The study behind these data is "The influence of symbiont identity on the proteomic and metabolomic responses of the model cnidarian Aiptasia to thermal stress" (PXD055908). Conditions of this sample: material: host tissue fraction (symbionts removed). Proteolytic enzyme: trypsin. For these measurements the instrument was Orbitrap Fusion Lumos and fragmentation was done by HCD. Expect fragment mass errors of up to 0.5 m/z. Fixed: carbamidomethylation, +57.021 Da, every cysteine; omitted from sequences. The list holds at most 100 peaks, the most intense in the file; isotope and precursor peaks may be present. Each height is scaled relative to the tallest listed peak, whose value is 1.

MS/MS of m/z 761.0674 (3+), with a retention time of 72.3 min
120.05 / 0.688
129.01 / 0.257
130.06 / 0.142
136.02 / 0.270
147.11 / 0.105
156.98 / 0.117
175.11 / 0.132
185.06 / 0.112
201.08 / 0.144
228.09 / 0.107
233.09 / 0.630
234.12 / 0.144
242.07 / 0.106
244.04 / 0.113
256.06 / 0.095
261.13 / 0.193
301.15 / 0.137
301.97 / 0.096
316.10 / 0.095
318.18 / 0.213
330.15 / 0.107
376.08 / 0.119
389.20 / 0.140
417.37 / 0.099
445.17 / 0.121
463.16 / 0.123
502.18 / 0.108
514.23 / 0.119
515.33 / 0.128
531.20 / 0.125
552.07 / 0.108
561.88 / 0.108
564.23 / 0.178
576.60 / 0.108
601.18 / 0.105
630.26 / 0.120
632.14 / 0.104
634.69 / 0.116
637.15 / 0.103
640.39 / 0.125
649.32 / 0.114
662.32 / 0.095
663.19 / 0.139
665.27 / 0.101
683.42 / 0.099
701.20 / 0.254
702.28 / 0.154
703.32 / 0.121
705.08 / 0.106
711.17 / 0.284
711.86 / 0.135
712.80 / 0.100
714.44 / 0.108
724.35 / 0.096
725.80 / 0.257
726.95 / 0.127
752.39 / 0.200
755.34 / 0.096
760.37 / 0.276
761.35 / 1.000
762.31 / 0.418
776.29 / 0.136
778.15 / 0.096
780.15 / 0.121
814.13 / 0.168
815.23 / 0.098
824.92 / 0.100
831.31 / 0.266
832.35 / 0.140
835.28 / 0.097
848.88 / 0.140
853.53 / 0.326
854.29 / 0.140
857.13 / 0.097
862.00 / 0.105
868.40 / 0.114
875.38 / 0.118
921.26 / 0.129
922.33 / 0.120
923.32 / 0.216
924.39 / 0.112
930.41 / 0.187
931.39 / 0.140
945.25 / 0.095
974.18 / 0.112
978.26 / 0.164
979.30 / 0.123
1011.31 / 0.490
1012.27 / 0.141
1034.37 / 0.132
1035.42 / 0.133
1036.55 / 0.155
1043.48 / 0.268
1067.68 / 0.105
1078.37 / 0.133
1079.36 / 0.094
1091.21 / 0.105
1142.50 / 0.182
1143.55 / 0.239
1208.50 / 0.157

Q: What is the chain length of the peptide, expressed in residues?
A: Residue count: 21.

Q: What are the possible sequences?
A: FLDSLPDDHVVLVATQNVNGK
How sure: confident, 99%

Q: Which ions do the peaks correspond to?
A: 120.05 = Imm-F; 233.09 = a2; 1011.31 = y19²⁺; 853.53 = y16²⁺; 1043.48 = y10; 831.31 = y8; 129.01 = y1-H2O; 725.80 = b13²⁺; 318.18 = y3; 261.13 = b2; 930.41 = y9; 1142.50 = y11; 931.39 = y9 M+1; 832.35 = y8 M+1; 531.20 = y5; 463.16 = b4; 445.17 = b4-H2O; 514.23 = y5-NH3; 376.08 = b3; 1067.68 = y20²⁺; 147.11 = y1